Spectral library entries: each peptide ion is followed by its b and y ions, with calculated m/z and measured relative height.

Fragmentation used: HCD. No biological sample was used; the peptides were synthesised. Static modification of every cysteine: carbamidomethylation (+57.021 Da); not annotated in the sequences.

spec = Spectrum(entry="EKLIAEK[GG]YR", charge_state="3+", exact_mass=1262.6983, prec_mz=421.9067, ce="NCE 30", peaks={
    175.119: (33, "y1"),
    258.145: (16, "b2"),
    290.664: (6, "y3^2"),
    338.182: (100, "y2"),
    355.185: (3, "y4^2"),
    371.229: (29, "b3"),
    390.704: (13, "y5^2"),
    447.246: (5, "y6^2"),
    484.313: (10, "b4"),
    545.301: (2, "b8^2"),
    555.350: (6, "b5"),
    567.835: (3, "y8^2"),
    580.320: (61, "y3"),
    684.393: (3, "b6"),
    709.363: (34, "y4"),
    780.400: (39, "y5"),
    1006.568: (1, "y7")
})

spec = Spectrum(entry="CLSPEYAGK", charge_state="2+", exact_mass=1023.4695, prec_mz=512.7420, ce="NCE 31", peaks={
    147.113: (10, "y1"),
    204.134: (15, "y2"),
    274.122: (29, "b2"),
    275.171: (17, "y3"),
    332.669: (9, "y6^2"),
    361.154: (27, "b3"),
    376.185: (3, "y7^2"),
    438.235: (25, "y4"),
    567.277: (8, "y5"),
    587.249: (2, "b5"),
    664.330: (56, "y6"),
    751.362: (100, "y7"),
    864.446: (8, "y8")
})

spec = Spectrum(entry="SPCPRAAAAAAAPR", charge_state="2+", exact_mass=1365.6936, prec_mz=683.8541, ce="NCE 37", peaks={
    175.119: (66, "y1"),
    185.092: (32, "b2"),
    272.172: (49, "y2"),
    343.209: (15, "y3"),
    345.123: (40, "b3"),
    414.246: (23, "y4"),
    441.716: (28, "b9^2"),
    477.235: (49, "b10^2"),
    485.283: (11, "y5"),
    511.796: (72, "y11^2"),
    512.753: (9, "b11^2"),
    556.320: (23, "y6"),
    591.812: (17, "y12^2"),
    598.277: (25, "b5"),
    627.357: (36, "y7"),
    640.338: (21, "y13^2"),
    698.394: (57, "y8"),
    769.432: (79, "y9"),
    811.388: (11, "b8"),
    882.425: (30, "b9"),
    953.462: (51, "b10"),
    1022.585: (9, "y11"),
    1024.499: (57, "b11"),
    1095.536: (100, "b12"),
    1192.589: (13, "b13")
})

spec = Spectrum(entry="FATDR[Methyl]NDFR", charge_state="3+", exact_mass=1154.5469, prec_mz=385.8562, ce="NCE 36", peaks={
    175.119: (36, "y1"),
    219.113: (6, "b2"),
    322.187: (100, "y2"),
    361.191: (25, "y5^2"),
    418.704: (5, "y6^2"),
    437.214: (9, "y3"),
    469.228: (19, "y7^2"),
    504.746: (29, "y8^2"),
    551.257: (28, "y4"),
    834.374: (2, "b7")
})

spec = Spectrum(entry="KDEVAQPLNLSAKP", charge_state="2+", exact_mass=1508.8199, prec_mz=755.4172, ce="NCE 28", peaks={
    116.071: (32, "y1"),
    244.129: (21, "b2"),
    244.166: (42, "y2"),
    315.203: (11, "y3"),
    373.172: (16, "b3"),
    402.235: (16, "y4"),
    472.240: (26, "b4"),
    498.261: (16, "b9^2"),
    543.277: (32, "b5"),
    554.803: (21, "b10^2"),
    598.320: (11, "b11^2"),
    629.362: (11, "y6"),
    671.336: (100, "b6"),
    697.886: (16, "b13^2"),
    839.499: (63, "y8"),
    881.473: (21, "b8"),
    967.557: (16, "y9"),
    995.516: (21, "b9"),
    1038.594: (26, "y10"),
    1108.600: (26, "b10"),
    1137.663: (11, "y11"),
    1195.632: (21, "b11"),
    1266.669: (58, "b12"),
    1381.732: (5, "y13")
})

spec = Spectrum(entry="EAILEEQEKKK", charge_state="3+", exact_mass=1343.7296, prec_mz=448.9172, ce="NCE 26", peaks={
    147.113: (4, "y1"),
    201.087: (4, "b2"),
    275.208: (2, "y2"),
    395.227: (9, "y6^2"),
    403.303: (2, "y3"),
    459.748: (48, "y7^2"),
    516.290: (100, "y8^2"),
    572.832: (21, "y9^2"),
    608.351: (2, "y10^2"),
    660.404: (2, "y5"),
    789.446: (3, "y6"),
    918.489: (2, "y7")
})

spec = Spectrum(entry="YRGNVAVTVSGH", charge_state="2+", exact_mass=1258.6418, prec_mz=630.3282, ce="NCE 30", peaks={
    156.077: (10, "y1"),
    213.098: (2, "y2"),
    300.130: (7, "y3"),
    320.172: (17, "b2"),
    331.174: (7, "b6^2"),
    377.193: (2, "b3"),
    380.709: (14, "b7^2"),
    399.199: (5, "y4"),
    491.236: (5, "b4"),
    500.246: (50, "y5"),
    548.797: (7, "y11^2"),
    590.305: (19, "b5"),
    599.315: (52, "y6"),
    661.342: (48, "b6"),
    670.352: (14, "y7"),
    760.410: (100, "b7"),
    883.463: (2, "y9"),
    940.485: (12, "y10")
})